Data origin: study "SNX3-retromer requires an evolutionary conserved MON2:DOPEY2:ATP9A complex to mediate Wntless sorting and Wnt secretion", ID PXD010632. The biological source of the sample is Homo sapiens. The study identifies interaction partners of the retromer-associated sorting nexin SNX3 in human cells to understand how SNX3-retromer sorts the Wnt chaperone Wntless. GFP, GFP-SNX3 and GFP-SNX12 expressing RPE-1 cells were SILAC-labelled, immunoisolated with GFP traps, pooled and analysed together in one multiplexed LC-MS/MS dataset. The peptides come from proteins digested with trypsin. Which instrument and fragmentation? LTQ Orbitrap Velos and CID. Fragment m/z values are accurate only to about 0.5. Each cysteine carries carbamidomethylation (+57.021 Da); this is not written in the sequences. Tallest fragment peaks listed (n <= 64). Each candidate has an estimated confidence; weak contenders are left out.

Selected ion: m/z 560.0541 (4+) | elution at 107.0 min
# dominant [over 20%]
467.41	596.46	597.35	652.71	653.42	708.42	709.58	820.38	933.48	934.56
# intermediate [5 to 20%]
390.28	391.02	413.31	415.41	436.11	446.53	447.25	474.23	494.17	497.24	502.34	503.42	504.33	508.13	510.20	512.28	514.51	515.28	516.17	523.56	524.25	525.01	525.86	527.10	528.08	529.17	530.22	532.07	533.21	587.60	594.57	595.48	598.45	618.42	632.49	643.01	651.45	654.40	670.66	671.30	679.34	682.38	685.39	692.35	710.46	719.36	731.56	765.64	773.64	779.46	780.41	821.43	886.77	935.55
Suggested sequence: LAQSEYQLLADIIPEHHQK[Label:2H(4)]
ID confidence: firm, 99%
Modifications: a SILAC label on K19; Theoretical neutral mass: 2236.1790 Da; Matched intensity: 39%; From protein: Exocyst complex component 7 (EXOC7, Q9UPT5); Location: 374-392; Protein's organism: Homo sapiens; Order not shown by the fragments: L1-E5, A10-D11, E15-K19
Explained peaks: 682.38 is y5+, 779.46 is y6+, 503.42 is y8++, 596.46 is y10++, 652.71 is y11++, 709.58 is y12++, 773.64 is y13++, 516.17 is y13+++, 529.17 is b5+, 692.35 is b6+, 820.38 is b7+, 933.48 is b8+, 512.28 is b5-NH3+, 821.43 is b7+ iso1